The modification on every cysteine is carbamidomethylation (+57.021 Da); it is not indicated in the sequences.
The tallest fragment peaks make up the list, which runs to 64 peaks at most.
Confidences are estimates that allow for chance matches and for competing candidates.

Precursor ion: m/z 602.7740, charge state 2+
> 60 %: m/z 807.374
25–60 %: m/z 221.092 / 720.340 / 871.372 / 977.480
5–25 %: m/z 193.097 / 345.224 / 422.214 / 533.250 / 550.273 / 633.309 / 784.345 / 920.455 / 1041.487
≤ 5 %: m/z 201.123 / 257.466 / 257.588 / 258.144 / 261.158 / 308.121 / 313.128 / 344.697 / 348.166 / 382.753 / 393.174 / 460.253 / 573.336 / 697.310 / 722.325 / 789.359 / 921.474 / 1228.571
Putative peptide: YGLSSM[Oxidation]QGW[Trp->Kynurenin]R
Confidence: 85%
Mods: oxidation on M6 and oxidation to kynurenine on W9
Formula: C51H77N15O17S
Error: -0.7 ppm
Intensity explained: 91%
Cleavages seen: 7 of 9
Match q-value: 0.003
Measured neutral mass: 1203.533 Da
Peak labels: 807.374 y7-CH4SO | 977.480 y9-CH4SO | 720.340 y6-CH4SO | 871.372 y7 | 221.092 b2 | 920.455 y8-CH4SO | 550.273 y4 | 784.345 y6 | 422.214 y3 | 633.309 y5-CH4SO | 193.097 a2 | 1041.487 y9 | 533.250 y4-NH3 | 348.166 y2-NH3 | 697.310 y5 | 258.144 int(GLS)

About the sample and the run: Species sampled: Homo sapiens. Sample details: strain: SupT1; material: Flag immunoprecipitate from cell lysate. enzyme=trypsin. Spectrometer: Q Exactive. Note that fragments of known charge are reported as if singly charged.